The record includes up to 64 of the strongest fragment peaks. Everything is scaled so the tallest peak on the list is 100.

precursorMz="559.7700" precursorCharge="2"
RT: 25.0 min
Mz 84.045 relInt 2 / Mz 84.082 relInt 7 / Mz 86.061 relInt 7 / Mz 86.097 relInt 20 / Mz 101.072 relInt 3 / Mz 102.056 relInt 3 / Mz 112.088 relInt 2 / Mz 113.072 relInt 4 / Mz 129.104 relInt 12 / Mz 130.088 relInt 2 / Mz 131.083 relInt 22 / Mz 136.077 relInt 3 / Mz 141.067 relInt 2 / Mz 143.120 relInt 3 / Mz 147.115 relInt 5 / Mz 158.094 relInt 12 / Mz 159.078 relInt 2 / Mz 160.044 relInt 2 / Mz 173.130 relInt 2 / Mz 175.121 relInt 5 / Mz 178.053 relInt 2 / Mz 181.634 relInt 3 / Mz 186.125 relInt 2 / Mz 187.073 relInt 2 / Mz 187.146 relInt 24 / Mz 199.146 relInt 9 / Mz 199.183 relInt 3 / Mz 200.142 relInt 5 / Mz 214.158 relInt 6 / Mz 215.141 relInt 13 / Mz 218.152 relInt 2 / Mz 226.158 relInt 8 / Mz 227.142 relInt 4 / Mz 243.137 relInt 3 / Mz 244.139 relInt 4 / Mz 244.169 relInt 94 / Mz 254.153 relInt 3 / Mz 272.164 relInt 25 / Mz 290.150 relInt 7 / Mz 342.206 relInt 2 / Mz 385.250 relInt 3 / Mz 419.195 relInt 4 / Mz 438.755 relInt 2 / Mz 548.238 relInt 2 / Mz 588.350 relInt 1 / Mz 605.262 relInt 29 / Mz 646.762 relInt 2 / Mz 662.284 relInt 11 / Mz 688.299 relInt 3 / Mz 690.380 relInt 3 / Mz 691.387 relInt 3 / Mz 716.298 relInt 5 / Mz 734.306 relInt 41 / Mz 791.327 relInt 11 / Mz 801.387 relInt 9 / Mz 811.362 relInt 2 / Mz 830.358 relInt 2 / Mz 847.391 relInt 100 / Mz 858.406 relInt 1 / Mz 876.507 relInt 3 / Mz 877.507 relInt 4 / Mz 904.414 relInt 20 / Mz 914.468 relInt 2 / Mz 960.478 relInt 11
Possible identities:
1) (cam)-TLDEEALDR - moderate, 80%
2) anything else - very weak, 20%
Precursor neutral mass: 1117.525 Da
Fragment annotation:
* 847.391 = y7
* 244.169 = a2
* 272.164 = b2
* 131.083 = a1
* 86.097 = imm(L/I)
* 158.094 = y1-NH3
* 960.478 = y8
* 290.150 = y2
* 175.121 = y1
* 254.153 = b2-H2O
* 102.056 = imm(E)
* 830.358 = y7-NH3
* 112.088 = imm(R-NH3)
* 84.045 = imm(E-H2O)
* 159.078 = b1

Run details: Sample species: Mus musculus. Recorded for this sample: material: keratinocytes; genotype: Cre-inducible TurboID-MAP3K1 transgenic. enzyme=trypsin. Precursors were fragmented using HCD; instrument: Orbitrap Eclipse.